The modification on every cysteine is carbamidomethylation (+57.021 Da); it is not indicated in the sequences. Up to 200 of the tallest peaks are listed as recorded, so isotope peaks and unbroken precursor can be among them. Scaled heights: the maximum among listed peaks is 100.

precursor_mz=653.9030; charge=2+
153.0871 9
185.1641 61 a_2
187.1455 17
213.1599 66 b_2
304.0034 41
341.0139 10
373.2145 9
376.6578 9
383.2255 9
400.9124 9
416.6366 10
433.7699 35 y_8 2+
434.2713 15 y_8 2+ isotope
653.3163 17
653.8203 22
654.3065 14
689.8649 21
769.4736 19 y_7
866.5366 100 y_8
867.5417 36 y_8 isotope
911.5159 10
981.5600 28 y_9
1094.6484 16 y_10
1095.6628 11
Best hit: VLLDPPLIALDK, very likely
Elemental formula: C62H107N13O17 | Theoretical neutral mass: 1305.7908 Da | Share of listed intensity explained: 63% | Bond coverage: 4 of 11 | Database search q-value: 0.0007 | Protein: Calsyntenin-1 (clstn1, F1R520) | Location: 50-61 | Species: Danio rerio | Order taken from the database: V1-L2, P6-K12

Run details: Biological source: Danio rerio. Outer segments isolated from dissected retinae, sucrose gradient enrichment, iST kit digestion (trypsin), iRT spike-in; nanoLC C18 (M-Class) on Q Exactive HF-X, DDA top20 HCD, label-free quantification. Sample conditions: material: photoreceptor outer segments (retina); genotype: wild type sibling; time: adult, 5 months; extract: sucrose gradient enriched outer segments. Proteolysis: trypsin. Fragmentation technique: HCD.